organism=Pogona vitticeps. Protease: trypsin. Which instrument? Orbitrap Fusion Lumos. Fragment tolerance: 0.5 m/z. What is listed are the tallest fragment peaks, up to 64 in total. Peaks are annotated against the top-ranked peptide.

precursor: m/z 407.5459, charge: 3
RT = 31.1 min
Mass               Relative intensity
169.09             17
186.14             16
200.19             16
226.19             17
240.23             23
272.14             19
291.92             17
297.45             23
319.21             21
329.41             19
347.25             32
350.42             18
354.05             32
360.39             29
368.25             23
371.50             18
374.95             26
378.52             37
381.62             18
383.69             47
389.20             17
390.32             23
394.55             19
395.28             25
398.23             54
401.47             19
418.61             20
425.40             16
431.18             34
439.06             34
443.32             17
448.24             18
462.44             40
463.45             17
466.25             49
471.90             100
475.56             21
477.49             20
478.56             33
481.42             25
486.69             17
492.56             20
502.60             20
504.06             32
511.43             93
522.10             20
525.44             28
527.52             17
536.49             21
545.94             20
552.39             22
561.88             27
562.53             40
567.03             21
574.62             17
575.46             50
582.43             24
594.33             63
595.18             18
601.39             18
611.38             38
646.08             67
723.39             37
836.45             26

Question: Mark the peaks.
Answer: y8^2+ at 511.43 | y4 at 594.33 | y9^2+ at 575.46 | y3 at 466.25 | b7^2+ at 378.52 | y5 at 723.39 | y6 at 836.45 | b4-NH3 at 368.25 | y3-H2O at 448.24 | y4 M+1 at 595.18 | b2 at 200.19

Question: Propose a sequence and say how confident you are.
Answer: AKANLEKMC[+57.0215]R
Certainty: 99%

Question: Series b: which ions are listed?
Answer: b2 and b7.

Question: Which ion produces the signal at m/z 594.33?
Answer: The signal at m/z 594.33 is annotated y4: the last 4 residues (KMCR), charge 1+.